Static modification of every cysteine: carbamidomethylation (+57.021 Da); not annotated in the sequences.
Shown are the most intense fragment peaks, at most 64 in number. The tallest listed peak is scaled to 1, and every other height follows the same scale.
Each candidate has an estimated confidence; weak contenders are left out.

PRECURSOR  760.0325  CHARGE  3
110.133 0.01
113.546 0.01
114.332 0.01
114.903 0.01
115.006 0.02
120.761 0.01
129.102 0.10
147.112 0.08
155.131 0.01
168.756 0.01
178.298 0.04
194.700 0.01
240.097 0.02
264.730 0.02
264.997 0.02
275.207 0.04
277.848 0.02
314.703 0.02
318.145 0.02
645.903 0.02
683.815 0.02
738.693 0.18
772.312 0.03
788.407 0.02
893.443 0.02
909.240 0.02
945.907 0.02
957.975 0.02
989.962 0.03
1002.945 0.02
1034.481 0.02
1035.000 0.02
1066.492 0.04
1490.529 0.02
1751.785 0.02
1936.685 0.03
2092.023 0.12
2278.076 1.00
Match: ADLEM[Oxidation]QIESLTEELAYLKK + a calcium ion in place of two protons (+37.947 Da) (site open) (confidence 0.40)
Neutral mass: 2277.076 Da
What each peak is: precursor 2278.076 | precursor-64^3 738.693 | y17 2092.023 | y1-18 129.102 | y1 147.112 | y2 275.207 | b18^2 1066.492 | y16^2 989.962 | y16-64^2 957.975

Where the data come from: Sampled organism(s): Homo sapiens. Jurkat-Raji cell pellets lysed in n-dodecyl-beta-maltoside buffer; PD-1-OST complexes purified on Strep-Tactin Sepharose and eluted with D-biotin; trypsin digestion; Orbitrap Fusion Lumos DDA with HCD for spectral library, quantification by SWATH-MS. enzyme=trypsin. Data were collected on Orbitrap Fusion Lumos. Where isotope peaks gave a fragment's charge, it was converted to its singly charged m/z.